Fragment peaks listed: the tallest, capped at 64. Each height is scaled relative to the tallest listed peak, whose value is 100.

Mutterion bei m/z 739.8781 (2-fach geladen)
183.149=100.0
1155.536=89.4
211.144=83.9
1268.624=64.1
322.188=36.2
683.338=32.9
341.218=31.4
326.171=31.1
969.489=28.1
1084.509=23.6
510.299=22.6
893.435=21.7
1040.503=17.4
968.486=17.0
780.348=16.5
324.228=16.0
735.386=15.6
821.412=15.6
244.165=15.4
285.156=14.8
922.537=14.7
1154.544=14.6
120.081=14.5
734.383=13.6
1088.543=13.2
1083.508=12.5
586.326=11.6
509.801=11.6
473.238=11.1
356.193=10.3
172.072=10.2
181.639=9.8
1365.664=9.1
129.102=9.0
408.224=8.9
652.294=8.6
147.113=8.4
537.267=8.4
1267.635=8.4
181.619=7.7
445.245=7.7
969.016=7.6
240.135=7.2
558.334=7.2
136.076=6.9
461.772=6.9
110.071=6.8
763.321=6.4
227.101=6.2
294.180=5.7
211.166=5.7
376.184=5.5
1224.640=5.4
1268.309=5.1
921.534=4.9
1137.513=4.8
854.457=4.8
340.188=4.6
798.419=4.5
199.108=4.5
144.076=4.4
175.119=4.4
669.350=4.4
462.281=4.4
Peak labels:
147.113  y1 +K
294.180  y2 +F
408.224  y3 +N
537.267  y4 +E
652.294  y5 +D
780.348  y6 +Q
893.435  y7 +L
1040.503  y8 +F
1155.536  y9 +D
1268.624  y10 +L
1365.664  y11 +P
683.338  y11^2
211.144  b2 +IP
324.228  b3 +L
586.326  b5 +DF
129.102  y1-18
763.321  y6-17
1137.513  y9-18
183.149  a2
326.171  internal-PLD
376.184  internal-LDF
473.238  internal-PLDF
120.081  F immonium
Sequences that fit:
#1 IPLDFLQDENFK (99%)
Formula: C69H103N15O21; Cleavages seen: 11 of 11; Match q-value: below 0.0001
Likely co-fragmented peptide: NGIAVEKPIYNHVTGLLDPPELIQPPK (4+, m/z 738.91): b2 172.072, y2 244.165, b3 285.156, y3 341.218, b4 356.193, y8 921.534, b9 922.537

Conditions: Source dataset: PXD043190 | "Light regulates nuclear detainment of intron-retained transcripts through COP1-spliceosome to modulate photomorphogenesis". The specimen is from Arabidopsis thaliana. The study asks how light and the E3 ligase COP1 control intron retention and nuclear detainment of intron-retained transcripts through the spliceosome during Arabidopsis seedling photomorphogenesis. For this proteomics part, tagged dominant cop1-6 suppressor proteins (DCS1–DCS6) were immunoprecipitated from overexpression lines, and co-purified proteins were identified to define the DCS interactomes and their links to the spliceosome. Recorded for this sample: genotype: DCS2 overexpression (YFP tag); treatment: immunoprecipitation bait DCS2 (YFP tag). Proteins were proteolysed with trypsin. Data were collected with HCD fragmentation on Orbitrap Fusion.